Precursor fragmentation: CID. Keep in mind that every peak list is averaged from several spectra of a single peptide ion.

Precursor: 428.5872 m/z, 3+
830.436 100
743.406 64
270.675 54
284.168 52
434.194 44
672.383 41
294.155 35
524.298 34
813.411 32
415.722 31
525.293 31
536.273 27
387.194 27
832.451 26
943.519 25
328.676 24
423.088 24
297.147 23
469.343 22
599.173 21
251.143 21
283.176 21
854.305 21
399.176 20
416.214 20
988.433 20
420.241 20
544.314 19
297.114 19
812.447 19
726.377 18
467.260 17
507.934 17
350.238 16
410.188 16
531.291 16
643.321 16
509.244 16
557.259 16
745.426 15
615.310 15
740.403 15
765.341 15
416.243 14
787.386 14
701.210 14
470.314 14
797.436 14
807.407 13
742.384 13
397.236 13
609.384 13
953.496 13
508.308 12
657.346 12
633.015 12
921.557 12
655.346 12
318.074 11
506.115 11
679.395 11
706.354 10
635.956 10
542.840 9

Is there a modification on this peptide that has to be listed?
No, there is none to report.

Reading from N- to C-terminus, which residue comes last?
Lysine (K)

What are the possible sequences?
#1 NLLLSAQFLHK 0.99

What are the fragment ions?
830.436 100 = y7
743.406 64 = y6
270.675 54 = ?
284.168 52 = y2
434.194 44 = int. SAQF
672.383 41 = ?
294.155 35 = ?
524.298 34 = b5-NH3
813.411 32 = y7-NH3
415.722 31 = y7++
525.293 31 = ?
536.273 27 = ?
387.194 27 = ?
832.451 26 = ?
943.519 25 = y8
328.676 24 = ?
423.088 24 = ?
297.147 23 = ?
469.343 22 = ?
599.173 21 = ?
251.143 21 = ?
283.176 21 = ?
854.305 21 = ?
399.176 20 = ?
416.214 20 = ?
988.433 20 = ?
420.241 20 = ?
544.314 19 = y4
297.114 19 = ?
812.447 19 = ?
726.377 18 = y6-NH3
467.260 17 = ?
507.934 17 = ?
350.238 16 = ?
410.188 16 = ?
531.291 16 = ?
643.321 16 = ?
509.244 16 = ?
557.259 16 = ?
745.426 15 = ?
615.310 15 = ?
740.403 15 = ?
765.341 15 = ?
416.243 14 = ?
787.386 14 = ?
701.210 14 = ?
470.314 14 = ?
797.436 14 = ?
807.407 13 = ?
742.384 13 = ?
397.236 13 = ?
609.384 13 = ?
953.496 13 = ?
508.308 12 = ?
657.346 12 = ?
633.015 12 = ?
921.557 12 = ?
655.346 12 = y5-NH3
318.074 11 = ?
506.115 11 = ?
679.395 11 = ?
706.354 10 = ?
635.956 10 = ?
542.840 9 = ?